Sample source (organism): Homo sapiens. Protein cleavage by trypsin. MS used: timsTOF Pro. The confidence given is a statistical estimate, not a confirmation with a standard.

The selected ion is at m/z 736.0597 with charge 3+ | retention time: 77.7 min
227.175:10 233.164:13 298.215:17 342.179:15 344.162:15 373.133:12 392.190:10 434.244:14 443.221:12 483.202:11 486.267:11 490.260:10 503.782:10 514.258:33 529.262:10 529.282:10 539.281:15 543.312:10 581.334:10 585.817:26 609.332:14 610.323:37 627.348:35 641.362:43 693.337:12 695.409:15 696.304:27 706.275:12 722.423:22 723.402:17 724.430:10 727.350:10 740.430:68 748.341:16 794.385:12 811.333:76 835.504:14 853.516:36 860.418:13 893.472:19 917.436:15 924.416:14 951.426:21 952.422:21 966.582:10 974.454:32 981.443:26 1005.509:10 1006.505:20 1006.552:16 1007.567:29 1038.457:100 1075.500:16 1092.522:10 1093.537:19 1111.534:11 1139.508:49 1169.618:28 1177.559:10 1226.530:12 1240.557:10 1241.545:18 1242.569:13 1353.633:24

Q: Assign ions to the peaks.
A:
| m/z | ion |
|---|---|
| 227.175 | b2 |
| 298.215 | b3 |
| 342.179 | GANV internal |
| 434.244 | y3 |
| 641.362 | b7 |
| 696.304 | y5 |
| 722.423 | b8-H2O |
| 723.402 | b8-NH3 |
| 740.430 | b8 |
| 811.333 | y6 |
| 835.504 | b9-H2O |
| 853.516 | b9 |
| 860.418 | y7-CH4SO |
| 917.436 | y8-CH4SO |
| 924.416 | y7 |
| 981.443 | y8 |
| 1038.457 | y9 |
| 1139.508 | y10 |
| 1240.557 | y11 |
| 1353.633 | y12 |

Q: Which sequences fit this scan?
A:
#1 ILATGANVILTTGGIDDM[+15.9949]C[+71.0371]LK 0.99

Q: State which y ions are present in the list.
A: y3, y5, y6, y7, y8, y9, y10, y11 and y12.

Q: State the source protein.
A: T-complex protein 1 subunit alpha (TCP1, P17987), residues 278 to 298.

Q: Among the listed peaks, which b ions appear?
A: b2, b3, b7, b8 and b9.